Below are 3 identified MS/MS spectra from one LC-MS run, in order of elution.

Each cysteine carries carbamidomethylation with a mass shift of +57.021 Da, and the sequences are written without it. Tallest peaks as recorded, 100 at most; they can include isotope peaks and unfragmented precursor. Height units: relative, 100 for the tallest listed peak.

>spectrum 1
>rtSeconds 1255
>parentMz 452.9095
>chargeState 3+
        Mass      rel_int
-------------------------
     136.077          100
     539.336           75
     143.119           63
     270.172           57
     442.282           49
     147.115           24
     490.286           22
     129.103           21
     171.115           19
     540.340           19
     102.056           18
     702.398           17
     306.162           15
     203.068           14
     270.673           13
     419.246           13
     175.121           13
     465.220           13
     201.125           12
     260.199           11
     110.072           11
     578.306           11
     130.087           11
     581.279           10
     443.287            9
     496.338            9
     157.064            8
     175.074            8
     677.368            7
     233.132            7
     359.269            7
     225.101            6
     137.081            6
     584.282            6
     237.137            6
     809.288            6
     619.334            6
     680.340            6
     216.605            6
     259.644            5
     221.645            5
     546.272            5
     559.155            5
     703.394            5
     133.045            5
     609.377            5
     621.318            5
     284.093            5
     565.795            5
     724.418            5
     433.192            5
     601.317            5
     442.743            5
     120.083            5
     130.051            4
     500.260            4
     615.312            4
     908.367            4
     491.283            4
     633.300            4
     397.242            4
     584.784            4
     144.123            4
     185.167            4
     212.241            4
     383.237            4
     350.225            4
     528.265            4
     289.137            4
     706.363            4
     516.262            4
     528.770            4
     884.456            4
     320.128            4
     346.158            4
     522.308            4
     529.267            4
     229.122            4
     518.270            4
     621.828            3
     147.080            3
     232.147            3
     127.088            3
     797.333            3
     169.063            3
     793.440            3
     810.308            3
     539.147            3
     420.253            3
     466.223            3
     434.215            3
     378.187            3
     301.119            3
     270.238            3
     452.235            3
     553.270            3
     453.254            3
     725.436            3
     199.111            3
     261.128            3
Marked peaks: 147.115 y1 | 378.187 y3 | 465.220 y4 | 578.306 y5 | 677.368 y6 | 225.101 b2 | 581.279 b6 | 680.340 b7 | 129.103 y1-H2O | 130.087 y1-NH3 | 201.125 y2-NH3 | 110.072 imm. H | 133.045 imm. C(cam) | 466.223 y4 iso1
Top hit: SHIGDAVVISCAK
Probability: 90%
Precursor error: +14.7 ppm

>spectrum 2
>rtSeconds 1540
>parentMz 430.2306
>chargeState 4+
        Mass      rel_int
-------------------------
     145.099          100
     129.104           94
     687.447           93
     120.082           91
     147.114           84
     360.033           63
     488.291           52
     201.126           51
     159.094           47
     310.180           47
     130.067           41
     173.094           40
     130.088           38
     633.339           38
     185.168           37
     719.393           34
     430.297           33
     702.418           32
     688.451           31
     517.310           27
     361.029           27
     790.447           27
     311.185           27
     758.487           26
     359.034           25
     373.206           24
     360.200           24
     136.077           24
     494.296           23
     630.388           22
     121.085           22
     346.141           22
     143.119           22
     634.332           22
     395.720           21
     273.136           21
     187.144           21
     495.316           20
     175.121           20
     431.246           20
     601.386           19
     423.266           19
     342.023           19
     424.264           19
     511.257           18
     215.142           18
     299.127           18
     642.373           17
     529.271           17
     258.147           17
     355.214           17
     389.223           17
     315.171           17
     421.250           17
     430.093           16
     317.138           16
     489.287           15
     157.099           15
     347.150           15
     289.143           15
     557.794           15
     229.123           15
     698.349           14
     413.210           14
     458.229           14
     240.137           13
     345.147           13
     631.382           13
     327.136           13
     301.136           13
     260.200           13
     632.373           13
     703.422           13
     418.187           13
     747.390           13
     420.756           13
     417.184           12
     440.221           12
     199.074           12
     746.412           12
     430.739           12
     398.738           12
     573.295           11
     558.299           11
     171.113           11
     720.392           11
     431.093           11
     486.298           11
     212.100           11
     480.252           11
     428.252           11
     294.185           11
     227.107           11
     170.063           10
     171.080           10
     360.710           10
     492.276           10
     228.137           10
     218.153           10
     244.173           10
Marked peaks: 147.114 y1 | 218.153 y2 | 355.214 y3 | 492.276 y4 | 719.393 y7 | 360.200 y7(2+) | 790.447 y8 | 395.720 y8(2+) | 345.147 b3 | 458.229 b4 | 529.271 b5 | 129.104 y1-H2O | 130.088 y1-NH3 | 201.126 y2-NH3 | 480.252 y9-NH3(2+) | 212.100 b2-H2O | 327.136 b3-H2O | 440.221 b4-H2O | 511.257 b5-H2O | 228.137 internal GGL | 159.094 imm. W | 720.392 y7 iso1
Top hit: QTDIAVNWAGGLHHAK
Probability: 99%
Precursor error: +13.8 ppm

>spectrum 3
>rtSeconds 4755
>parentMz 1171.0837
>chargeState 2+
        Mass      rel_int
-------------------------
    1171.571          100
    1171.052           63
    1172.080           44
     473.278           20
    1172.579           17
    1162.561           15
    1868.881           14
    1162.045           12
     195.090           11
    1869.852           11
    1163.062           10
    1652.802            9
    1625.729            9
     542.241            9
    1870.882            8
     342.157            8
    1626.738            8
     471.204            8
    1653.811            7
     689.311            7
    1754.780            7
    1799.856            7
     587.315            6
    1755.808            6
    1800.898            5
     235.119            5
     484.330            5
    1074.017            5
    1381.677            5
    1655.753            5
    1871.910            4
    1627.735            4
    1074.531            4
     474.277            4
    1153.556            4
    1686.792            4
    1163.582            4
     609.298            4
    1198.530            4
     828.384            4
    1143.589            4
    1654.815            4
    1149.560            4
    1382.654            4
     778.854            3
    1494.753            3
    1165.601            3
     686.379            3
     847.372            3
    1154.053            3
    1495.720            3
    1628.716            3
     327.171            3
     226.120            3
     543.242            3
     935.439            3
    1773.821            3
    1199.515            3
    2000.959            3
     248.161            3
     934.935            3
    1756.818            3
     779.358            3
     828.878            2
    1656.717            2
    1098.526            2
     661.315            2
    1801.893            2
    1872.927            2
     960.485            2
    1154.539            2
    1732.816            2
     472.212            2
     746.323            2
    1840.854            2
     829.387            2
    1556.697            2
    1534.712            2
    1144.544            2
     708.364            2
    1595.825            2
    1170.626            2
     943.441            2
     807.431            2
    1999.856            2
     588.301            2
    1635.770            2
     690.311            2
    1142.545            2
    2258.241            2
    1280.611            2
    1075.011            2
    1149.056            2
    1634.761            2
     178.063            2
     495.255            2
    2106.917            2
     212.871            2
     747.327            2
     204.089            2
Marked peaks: 248.161 y2 | 473.278 y4 | 587.315 y5 | 686.379 y6 | 1280.611 y11 | 1381.677 y12 | 1494.753 y13 | 1595.825 y14 | 1652.802 y15 | 1074.017 y19(2+) | 1142.545 y20(2+) | 195.090 b2 | 342.157 b3 | 471.204 b4 | 542.241 b5 | 689.311 b6 | 746.323 b7 | 847.372 b8 | 1198.530 b11 | 1556.697 b14 | 778.854 b14(2+) | 1655.753 b15 | 828.384 b15(2+) | 1868.881 b17 | 934.935 b17(2+) | 661.315 a6 | 1162.045 p-H2O(2+) | 1162.561 p-NH3(2+) | 226.120 internal PQ | 474.277 y4 iso1 | 543.242 b5 iso1 | 690.311 b6 iso1 | 747.327 b7 iso1 | 779.358 b14(2+) iso1 | 828.878 b15(2+) iso1 | 829.387 b15(2+) iso2 | 935.439 b17(2+) iso1 | 1163.062 p-NH3(2+) iso1 | 1653.811 y15 iso1 | 1654.815 y15 iso2
Top hit: GHFEAFGTLTDCVVVVNPQTK plus a sodium ion in place of a proton (+21.982 Da), site not determined
Probability: 90%

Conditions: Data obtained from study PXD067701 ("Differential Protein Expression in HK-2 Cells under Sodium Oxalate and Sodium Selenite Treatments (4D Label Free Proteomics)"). This sample is of Homo sapiens origin. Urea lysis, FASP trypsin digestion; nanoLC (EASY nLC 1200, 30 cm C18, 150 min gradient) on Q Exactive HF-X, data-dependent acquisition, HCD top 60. The sample: strain: HK-2; material: cells. Proteins were proteolysed with trypsin. Fragment ions were generated by HCD.